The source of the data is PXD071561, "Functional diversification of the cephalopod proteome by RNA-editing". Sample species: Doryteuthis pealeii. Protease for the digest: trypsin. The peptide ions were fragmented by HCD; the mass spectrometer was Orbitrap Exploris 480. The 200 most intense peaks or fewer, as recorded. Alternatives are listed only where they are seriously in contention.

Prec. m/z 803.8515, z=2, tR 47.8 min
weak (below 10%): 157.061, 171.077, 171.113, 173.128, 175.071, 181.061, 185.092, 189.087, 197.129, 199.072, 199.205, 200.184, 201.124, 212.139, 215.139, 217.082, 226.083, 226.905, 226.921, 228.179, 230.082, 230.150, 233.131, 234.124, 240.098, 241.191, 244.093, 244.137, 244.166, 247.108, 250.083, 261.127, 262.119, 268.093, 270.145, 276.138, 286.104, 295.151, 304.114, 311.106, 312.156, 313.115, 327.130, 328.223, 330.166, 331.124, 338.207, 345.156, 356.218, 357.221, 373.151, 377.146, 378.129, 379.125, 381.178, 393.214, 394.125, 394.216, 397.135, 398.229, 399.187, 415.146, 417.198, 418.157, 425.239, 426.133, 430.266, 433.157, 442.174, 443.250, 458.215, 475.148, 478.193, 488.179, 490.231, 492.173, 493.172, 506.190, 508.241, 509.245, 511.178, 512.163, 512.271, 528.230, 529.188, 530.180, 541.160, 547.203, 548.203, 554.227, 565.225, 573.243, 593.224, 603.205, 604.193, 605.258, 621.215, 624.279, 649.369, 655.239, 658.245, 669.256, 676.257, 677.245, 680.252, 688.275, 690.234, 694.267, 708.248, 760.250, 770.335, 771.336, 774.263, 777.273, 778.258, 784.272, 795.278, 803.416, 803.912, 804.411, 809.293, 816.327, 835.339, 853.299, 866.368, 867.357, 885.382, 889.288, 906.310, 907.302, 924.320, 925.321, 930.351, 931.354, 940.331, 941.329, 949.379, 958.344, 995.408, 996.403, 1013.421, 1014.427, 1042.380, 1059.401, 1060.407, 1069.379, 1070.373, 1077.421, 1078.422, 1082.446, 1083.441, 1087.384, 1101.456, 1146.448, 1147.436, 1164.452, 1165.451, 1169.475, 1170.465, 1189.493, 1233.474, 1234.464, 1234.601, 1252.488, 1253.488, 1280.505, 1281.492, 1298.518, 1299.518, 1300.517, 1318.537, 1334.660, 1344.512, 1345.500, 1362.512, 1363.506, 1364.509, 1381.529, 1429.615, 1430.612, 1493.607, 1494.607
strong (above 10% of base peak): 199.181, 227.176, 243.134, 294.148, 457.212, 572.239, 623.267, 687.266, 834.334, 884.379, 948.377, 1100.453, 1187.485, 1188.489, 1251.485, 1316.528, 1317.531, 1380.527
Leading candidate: ILESSENFDDYM(ox)K (almost certain)
Modifications: oxidation on M12
Molecular formula: C69H103N15O27S
Theoretical neutral mass: 1605.6869 Da
Precursor error: +1.0 ppm
Explained intensity: 81%
Backbone bonds with an ion: 11 of 12
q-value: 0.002
From protein: Sodium/calcium exchanger regulatory protein 1 (C4N147)
Protein positions: 10-22
Fragment annotation: a2 199.181, b2 227.176, y11-CH4SO 1316.528, y10-CH4SO 1187.485, y10 1251.485, int LE 243.134, y5 687.266, y3 457.212, y4 572.239, y2 294.148, y7-CH4SO 884.379, y11-CH4SO isotope 1317.531, y11 1380.527, y7 948.377, y9-CH4SO 1100.453, y10-CH4SO isotope 1188.489, y5-CH4SO 623.267, y6 834.334, int LE-CO 215.139, y4-CH4SO 508.241, y9 1164.452, y6-CH4SO 770.335, y10 isotope 1252.488, int ES-H2O 199.072, y3-CH4SO 393.214, y11 isotope 1381.529, a2 isotope 200.184, y8-CH4SO 1013.421, int ES 217.082, b3 356.218, int ESS-H2O 286.104, y8 1077.421, y11-H2O 1362.512, y2-CH4SO 230.150, y12-CH4SO 1429.615, b2 isotope 228.179, int LES 330.166, y9-CH4SO isotope 1101.456, y7 isotope 949.379, y7-CH4SO isotope 885.382, int ES-CO 189.087, int LES-H2O 312.156, y9 isotope 1165.451, y12 1493.607, y11-H2O isotope 1363.506, int NFDD 492.173, y7-NH3 931.354, y12-CH4SO isotope 1430.612, y8-H2O 1059.401, y10-H2O 1233.474, y2-H2O 276.138, int SEN 331.124, y6 isotope 835.339, y5 isotope 688.275, y6-CH4SO isotope 771.336, int NF 262.119, int EN 244.093, y8 isotope 1078.422, y3 isotope 458.215, y8-H2O isotope 1060.407, y4 isotope 573.243, int YM(ox) 311.106, int DDY 394.125, y12 isotope 1494.607, int FDD 378.129, y8-CH4SO isotope 1014.427, int ESS 304.114, y4-CH4SO isotope 509.245, b4-H2O 425.239, int NFD 377.146, b4 443.250, int SSEN 418.157, int SEN-H2O 313.115, int SS 175.071, int NF-CO 234.124, a3 328.223, y3-CH4SO isotope 394.216, y5-H2O 669.256, y9-H2O 1146.448, y2 isotope 295.151, int ESSE 433.157, int DDYM(ox) 541.160, y11-CH4SO 2nd isotope 1318.537, int SS-H2O 157.061, int DYM(ox) 426.133, int LE isotope 244.137, b3-H2O 338.207, int NFDD isotope 493.172, int EN-H2O 226.083, y9-NH3 1147.436, b5-H2O 512.271, y10 2nd isotope 1253.488, y4-H2O 554.227, y10-CH4SO 2nd isotope 1189.493, y6-H2O 816.327, int LESS 417.198, int SENF 478.193, b3 isotope 357.221, int ENFD 506.190, y11-H2O 2nd isotope 1364.509